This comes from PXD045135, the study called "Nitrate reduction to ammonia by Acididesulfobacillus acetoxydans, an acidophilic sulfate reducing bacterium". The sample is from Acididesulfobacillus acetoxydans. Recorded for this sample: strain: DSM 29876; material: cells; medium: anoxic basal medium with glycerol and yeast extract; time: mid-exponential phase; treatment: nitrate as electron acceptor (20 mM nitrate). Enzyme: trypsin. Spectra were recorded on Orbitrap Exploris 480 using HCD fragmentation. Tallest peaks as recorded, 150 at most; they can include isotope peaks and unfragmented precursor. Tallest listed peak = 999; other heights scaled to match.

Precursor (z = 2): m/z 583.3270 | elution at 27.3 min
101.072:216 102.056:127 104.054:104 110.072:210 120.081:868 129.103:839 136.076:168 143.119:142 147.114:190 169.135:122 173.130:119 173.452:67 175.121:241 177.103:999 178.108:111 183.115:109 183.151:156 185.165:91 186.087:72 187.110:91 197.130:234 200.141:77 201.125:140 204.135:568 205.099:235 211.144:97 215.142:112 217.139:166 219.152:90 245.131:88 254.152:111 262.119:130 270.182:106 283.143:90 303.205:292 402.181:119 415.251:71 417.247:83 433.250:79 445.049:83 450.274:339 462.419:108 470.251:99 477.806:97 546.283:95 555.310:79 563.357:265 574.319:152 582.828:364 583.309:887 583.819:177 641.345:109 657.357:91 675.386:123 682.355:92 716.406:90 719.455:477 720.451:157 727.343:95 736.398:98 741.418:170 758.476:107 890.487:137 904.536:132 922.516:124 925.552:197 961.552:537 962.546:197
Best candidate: GFGGQGVLFVGK, 0.99
Modified residues: none; Chemical formula: C55H84N14O14; Cleavages seen: 8 of 11; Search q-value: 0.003; From protein: Pyruvate ferredoxin/flavodoxin oxidoreductase protein (DEACI_0623, A0A8S0XV34); Peptide ends: one end was not made by the enzyme; Residues the ladder does not order: G1-F2, G4-Q5, G6-V7
Explained peaks:
y1 147.11
y2 204.14
y3 303.21
y4 450.27
y5 563.36
y7 719.46
y9 904.54
y10 961.55
b2 205.10
b3 262.12
y1-H2O 129.10
y2-NH3 187.11
y4-NH3 433.25
a2 177.10
precursor-H2O²⁺ 574.32
int(GQ) 186.09
int(GVL) 270.18
imm Q 101.07
imm F 120.08
a2+i 178.11